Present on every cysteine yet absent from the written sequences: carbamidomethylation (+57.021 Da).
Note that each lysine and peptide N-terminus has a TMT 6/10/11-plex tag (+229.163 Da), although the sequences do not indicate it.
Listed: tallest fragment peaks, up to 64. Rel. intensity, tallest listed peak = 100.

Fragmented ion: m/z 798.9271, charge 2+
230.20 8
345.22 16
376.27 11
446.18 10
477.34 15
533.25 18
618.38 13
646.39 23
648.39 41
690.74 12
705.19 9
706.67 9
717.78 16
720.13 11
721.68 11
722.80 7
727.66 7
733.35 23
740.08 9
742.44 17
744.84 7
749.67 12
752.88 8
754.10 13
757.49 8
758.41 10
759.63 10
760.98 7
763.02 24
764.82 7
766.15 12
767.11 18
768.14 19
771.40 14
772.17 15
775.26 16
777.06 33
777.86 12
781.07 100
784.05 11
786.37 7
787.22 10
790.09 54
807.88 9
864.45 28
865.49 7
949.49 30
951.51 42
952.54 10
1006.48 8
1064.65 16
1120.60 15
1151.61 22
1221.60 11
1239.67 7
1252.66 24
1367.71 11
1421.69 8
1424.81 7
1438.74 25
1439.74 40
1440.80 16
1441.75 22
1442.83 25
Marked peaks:
| m/z | ion |
|---|---|
| 376.27 | y1 |
| 477.34 | y2 |
| 648.39 | y4 |
| 864.45 | y6 |
| 951.51 | y7 |
| 1064.65 | y8 |
| 1151.61 | y9 |
| 1252.66 | y10 |
| 345.22 | b1 |
| 446.18 | b2 |
| 533.25 | b3 |
| 646.39 | b4 |
| 733.35 | b5 |
| 949.49 | b7 |
| 1006.48 | b8 |
| 1120.60 | b9 |
| 1221.60 | b10 |
| 618.38 | a4 |
| 790.09 | parent-H2O 2+ |
| 865.49 | y6 isotope |
| 952.54 | y7 isotope |
Top candidate: DTSLSSEGNTK
Confidence: 99%
Mods: only the fixed ones | Precursor error: -0.7 ppm | Share of listed intensity explained: 40% | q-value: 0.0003 | Protein: Transcription factor 20 (Tcf20, Q9EPQ8) | Residues: 617-627 | Organism: Mus musculus | Neutral mass: 1595.840 Da | Order taken from the database: S6-E7

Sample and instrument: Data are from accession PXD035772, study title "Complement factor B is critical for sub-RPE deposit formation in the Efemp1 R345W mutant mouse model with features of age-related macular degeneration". The sample was sourced from Mus musculus. The study tests whether alternative complement pathway factor B (Cfb) is needed for sub-RPE deposit formation in Efemp1 R345W knock-in mice, a model with features of age-related macular degeneration. Eye proteomes from aged mice of different genotypes were compared by TMT11 multiplexed quantitative proteomics. All runs are fractions of one pooled labelled sample. Proteolysis: trypsin. Spectra were acquired by CID fragmentation; the instrument was Orbitrap Fusion Lumos. Fragments were measured at unit resolution, so match them within 0.5 m/z.